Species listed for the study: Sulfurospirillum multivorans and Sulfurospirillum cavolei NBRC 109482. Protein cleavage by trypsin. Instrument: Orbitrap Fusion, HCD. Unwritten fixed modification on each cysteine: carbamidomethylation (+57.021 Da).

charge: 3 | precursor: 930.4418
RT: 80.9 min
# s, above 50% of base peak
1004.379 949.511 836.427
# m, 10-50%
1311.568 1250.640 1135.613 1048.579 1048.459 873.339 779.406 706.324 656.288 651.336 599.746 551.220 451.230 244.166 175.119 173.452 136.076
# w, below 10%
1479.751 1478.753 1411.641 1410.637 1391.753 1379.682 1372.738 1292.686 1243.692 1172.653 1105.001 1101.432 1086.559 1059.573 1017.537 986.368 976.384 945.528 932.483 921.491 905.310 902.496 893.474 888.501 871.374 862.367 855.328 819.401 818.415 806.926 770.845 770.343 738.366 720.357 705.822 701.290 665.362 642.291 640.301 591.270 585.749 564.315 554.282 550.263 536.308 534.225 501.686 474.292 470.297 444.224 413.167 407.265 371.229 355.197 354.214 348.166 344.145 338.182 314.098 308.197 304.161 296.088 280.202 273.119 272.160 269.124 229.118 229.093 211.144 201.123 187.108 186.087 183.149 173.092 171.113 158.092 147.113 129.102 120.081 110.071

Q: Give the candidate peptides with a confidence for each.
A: VSFDHDGDMPPLVEDSVLGNTLFER
Confidence: 99%

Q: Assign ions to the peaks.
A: 175.12 y1, 304.16 y2, 451.23 y3, 564.32 y4, 665.36 y5, 779.41 y6, 836.43 y7, 949.51 y8, 1048.58 y9, 1135.61 y10, 1250.64 y11, 1379.68 y12, 1478.75 y13, 893.47 y16(2+), 187.11 b2, 701.29 b6, 873.34 b8, 1004.38 b9, 1101.43 b10, 551.22 b10(2+), 599.75 b11(2+), 1311.57 b12, 656.29 b12(2+), 1410.64 b13, 705.82 b13(2+), 770.34 b14(2+), 871.37 b16(2+), 158.09 y1-17, 818.42 y7-18, 819.40 y7-17, 932.48 y8-17, 855.33 b8-18, 986.37 b9-18, 862.37 b16-18(2+), 1105.00 b21-17(2+), 976.38 a9, 171.11 int. LG, 183.15 int. PL-28, 201.12 int. VE-28, 211.14 int. PL, 229.12 int. VE, 273.12 int. GNT, 308.20 int. PPL, 344.15 int. VED, 407.27 int. PPLV, 536.31 int. PPLVE, 554.28 int. PLVED, 651.34 int. PPLVED, 110.07 Imm-H, 120.08 Imm-F, 706.32 b13(2+) iso1, 770.85 b14(2+) iso1, 1411.64 b13 iso1, 1479.75 y13 iso1

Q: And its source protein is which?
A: Hydrogenase-4 component I, small subunit (hyfI, A0AA86AN04, Sulfurospirillum multivorans), residues 162 to 186.

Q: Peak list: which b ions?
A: b2, b6, b8, b9, b10, b11, b12, b13, b14 and b16.

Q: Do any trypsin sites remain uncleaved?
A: No, none.